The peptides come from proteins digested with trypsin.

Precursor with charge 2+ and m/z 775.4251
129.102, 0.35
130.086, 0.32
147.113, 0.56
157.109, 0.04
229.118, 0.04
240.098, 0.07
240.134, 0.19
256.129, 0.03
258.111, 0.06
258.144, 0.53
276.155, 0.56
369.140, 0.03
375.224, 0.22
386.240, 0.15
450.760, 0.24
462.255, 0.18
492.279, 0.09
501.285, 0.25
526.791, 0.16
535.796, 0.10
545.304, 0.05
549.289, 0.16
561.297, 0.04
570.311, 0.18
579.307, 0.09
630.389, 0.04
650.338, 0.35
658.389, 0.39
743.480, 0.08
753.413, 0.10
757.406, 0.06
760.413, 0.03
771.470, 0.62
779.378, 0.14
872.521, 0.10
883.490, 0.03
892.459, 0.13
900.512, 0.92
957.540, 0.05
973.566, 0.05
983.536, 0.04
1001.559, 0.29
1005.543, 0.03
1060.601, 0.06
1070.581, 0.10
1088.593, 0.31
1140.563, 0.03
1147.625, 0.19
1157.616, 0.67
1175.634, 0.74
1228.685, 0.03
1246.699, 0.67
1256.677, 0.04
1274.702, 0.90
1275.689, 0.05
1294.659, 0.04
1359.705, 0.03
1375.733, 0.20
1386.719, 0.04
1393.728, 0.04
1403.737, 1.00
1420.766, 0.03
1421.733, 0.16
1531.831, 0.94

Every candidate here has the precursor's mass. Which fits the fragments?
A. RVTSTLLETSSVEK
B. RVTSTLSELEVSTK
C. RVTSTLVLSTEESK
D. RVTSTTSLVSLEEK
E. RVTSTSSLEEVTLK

RVTSTLLETSSVEK (A).

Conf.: 99%
Fragment ions:
ion	m/z
b13	1403.74
b8	900.51
b12	1274.70
b11	1175.63
a12	1246.70
b11-H2O	1157.62
b7	771.47
y2	276.16
y1	147.11
y2-H2O	258.14
b6	658.39
y1-H2O	129.10
y6	650.34
y1-NH3	130.09
b10	1088.59
b9	1001.56
b9²⁺	501.29
b8²⁺	450.76
y3	375.22
y13-H2O	1375.73
a11	1147.63
y4	462.26
y5	549.29
b7²⁺	386.24
y7	779.38
y8	892.46
b10-H2O	1070.58
b10-H2O²⁺	535.80
a8	872.52
b11-H2O²⁺	579.31
b9-H2O²⁺	492.28
a7	743.48
a10	1060.60
a9	973.57
b5	545.30
b12-H2O	1256.68
y13	1393.73
b13-NH3	1386.72
internal VE	229.12
a6	630.39
y12	1294.66
b8-NH3	883.49
y9	1005.54